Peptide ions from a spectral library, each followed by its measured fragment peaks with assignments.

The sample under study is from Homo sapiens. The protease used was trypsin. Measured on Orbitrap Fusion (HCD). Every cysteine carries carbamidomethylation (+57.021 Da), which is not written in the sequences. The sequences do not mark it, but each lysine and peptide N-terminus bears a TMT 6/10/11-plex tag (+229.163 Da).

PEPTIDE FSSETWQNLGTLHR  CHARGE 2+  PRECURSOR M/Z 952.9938
* x = 105.888; relInt = 20
* x = 105.892; relInt = 8
* x = 105.944; relInt = 18
* x = 105.948; relInt = 7
* x = 105.999; relInt = 10
* x = 110.071; relInt = 19; ion = immonium H
* x = 173.460; relInt = 52
* x = 175.119; relInt = 68; ion = y1
* x = 230.170; relInt = 97; ion = whole tag
* x = 248.180; relInt = 17
* x = 295.151; relInt = 14; ion = y2-NH3
* x = 312.178; relInt = 14; ion = y2
* x = 349.243; relInt = 23; ion = a1
* x = 376.276; relInt = 11
* x = 377.238; relInt = 45; ion = b1
* x = 436.276; relInt = 7; ion = a2
* x = 464.271; relInt = 21; ion = b2
* x = 551.305; relInt = 15; ion = b3
* x = 583.331; relInt = 22; ion = y5
* x = 652.350; relInt = 16; ion = a4
* x = 662.335; relInt = 9; ion = b4-H2O
* x = 680.345; relInt = 38; ion = b4
* x = 696.416; relInt = 9; ion = y6
* x = 781.392; relInt = 30; ion = b5
* x = 793.431; relInt = 8; ion = y7-NH3
* x = 810.460; relInt = 18; ion = y7
* x = 829.919; relInt = 10
* x = 851.944; relInt = 7
* x = 874.947; relInt = 13
* x = 921.975; relInt = 9
* x = 922.475; relInt = 12
* x = 922.978; relInt = 21
* x = 930.984; relInt = 18
* x = 931.787; relInt = 8
* x = 932.124; relInt = 11
* x = 932.467; relInt = 11
* x = 935.476; relInt = 9
* x = 935.975; relInt = 12
* x = 938.515; relInt = 23; ion = y8
* x = 943.989; relInt = 43; ion = precursor-H2O^2
* x = 944.485; relInt = 100; ion = precursor-NH3^2
* x = 967.477; relInt = 15; ion = b6
* x = 1008.568; relInt = 9
* x = 1095.530; relInt = 22; ion = b7
* x = 1124.596; relInt = 25; ion = y9
* x = 1209.573; relInt = 18; ion = b8
* x = 1225.645; relInt = 27; ion = y10
* x = 1322.657; relInt = 12; ion = b9
* x = 1354.680; relInt = 10; ion = y11
* x = 1355.679; relInt = 11; ion = y11+i
* x = 1379.674; relInt = 10; ion = b10
* x = 1441.719; relInt = 27; ion = y12
* x = 1462.712; relInt = 9; ion = b11-H2O
* x = 1480.725; relInt = 17; ion = b11
* x = 1511.724; relInt = 8; ion = y13-NH3
* x = 1528.751; relInt = 50; ion = y13
* x = 1593.811; relInt = 15; ion = b12
* x = 1675.819; relInt = 20
* x = 1703.852; relInt = 10
* x = 1729.827; relInt = 12
* x = 1730.852; relInt = 24
* x = 1733.838; relInt = 7
* x = 1746.860; relInt = 28
* x = 1747.854; relInt = 83
Estimated confidence: 99%

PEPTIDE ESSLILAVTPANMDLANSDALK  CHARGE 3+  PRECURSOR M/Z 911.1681
* x = 120.081; relInt = 18
* x = 169.097; relInt = 6; ion = PA internal
* x = 173.455; relInt = 17
* x = 173.465; relInt = 5
* x = 201.123; relInt = 5; ion = SL internal
* x = 230.170; relInt = 25; ion = whole tag
* x = 248.180; relInt = 5
* x = 283.140; relInt = 15; ion = PAN internal
* x = 359.212; relInt = 7; ion = b1
* x = 364.117; relInt = 5
* x = 376.275; relInt = 46; ion = y1
* x = 380.225; relInt = 13
* x = 414.179; relInt = 6; ion = PANM internal
* x = 436.768; relInt = 36
* x = 472.286; relInt = 22
* x = 489.359; relInt = 21; ion = y2
* x = 512.181; relInt = 4
* x = 521.818; relInt = 4
* x = 529.206; relInt = 25; ion = PANMD internal
* x = 530.350; relInt = 10
* x = 533.276; relInt = 6; ion = b3
* x = 560.397; relInt = 33; ion = y3
* x = 572.346; relInt = 10
* x = 618.367; relInt = 6; ion = a4
* x = 630.256; relInt = 7
* x = 646.361; relInt = 41; ion = b4
* x = 657.455; relInt = 7
* x = 675.423; relInt = 23; ion = y4
* x = 731.451; relInt = 5; ion = a5
* x = 758.448; relInt = 6
* x = 759.445; relInt = 100; ion = b5
* x = 762.456; relInt = 25; ion = y5
* x = 765.361; relInt = 15
* x = 778.930; relInt = 5
* x = 794.915; relInt = 8; ion = y13^2
* x = 836.398; relInt = 26
* x = 859.472; relInt = 9; ion = y6-NH3
* x = 872.529; relInt = 65; ion = b6
* x = 876.499; relInt = 49; ion = y6
* x = 930.505; relInt = 7
* x = 943.566; relInt = 87; ion = b7
* x = 947.536; relInt = 48; ion = y7
* x = 955.473; relInt = 5
* x = 965.519; relInt = 5
* x = 966.019; relInt = 7
* x = 979.521; relInt = 26
* x = 983.464; relInt = 28
* x = 1042.635; relInt = 55; ion = b8
* x = 1049.530; relInt = 7
* x = 1059.051; relInt = 6
* x = 1060.621; relInt = 19; ion = y8
* x = 1072.550; relInt = 11
* x = 1096.545; relInt = 11
* x = 1099.664; relInt = 9
* x = 1113.536; relInt = 5
* x = 1125.673; relInt = 8; ion = b9-H2O
* x = 1143.682; relInt = 44; ion = b9
* x = 1175.648; relInt = 24; ion = y9
* x = 1180.571; relInt = 6
* x = 1293.645; relInt = 9
* x = 1306.688; relInt = 11; ion = y10
* x = 1420.723; relInt = 11; ion = y11
* x = 1571.800; relInt = 8; ion = y13-NH3
* x = 1588.820; relInt = 29; ion = y13
Estimated confidence: 99%